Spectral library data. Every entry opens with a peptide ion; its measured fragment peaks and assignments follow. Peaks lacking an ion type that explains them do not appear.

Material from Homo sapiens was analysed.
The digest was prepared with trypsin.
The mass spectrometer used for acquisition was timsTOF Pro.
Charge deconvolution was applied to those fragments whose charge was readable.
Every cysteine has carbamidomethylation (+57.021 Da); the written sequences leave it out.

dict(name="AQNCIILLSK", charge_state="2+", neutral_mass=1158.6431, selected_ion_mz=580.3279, mz=[347.231, 387.204, 460.314, 500.289, 501.246, 535.809, 573.398, 587.267, 686.475, 846.496, 926.497, 942.546, 960.551, 1071.594], intensity=[44, 36, 67, 32, 75, 46, 79, 17, 30, 6, 31, 18, 100, 21], annotation=["y3", "int CII", "y4", "int CIIL", "int NCII", "y9-H2O²⁺", "y5", "b5", "y6", "y7", "b8", "y8-H2O", "y8", "y9-NH3"])
Confidence: 99%

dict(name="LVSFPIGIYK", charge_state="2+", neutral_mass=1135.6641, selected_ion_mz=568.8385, mz=[345.710, 480.282, 544.306, 593.367, 690.419, 714.409, 837.484, 924.529, 1023.599], intensity=[3, 13, 5, 3, 75, 4, 14, 100, 6], annotation=["y6²⁺", "y4", "b5", "y5", "y6", "b7", "y7", "y8", "y9"])
Confidence: 99%

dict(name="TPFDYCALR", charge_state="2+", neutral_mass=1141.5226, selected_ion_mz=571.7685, mz=[461.201, 464.203, 472.725, 682.337, 780.335, 797.362, 944.435, 1041.479], intensity=[14, 4, 4, 51, 5, 94, 87, 100], annotation=["b4", "y7-NH3²⁺", "y7²⁺", "y5", "y6-NH3", "y6", "y7", "y8"])
Confidence: 99%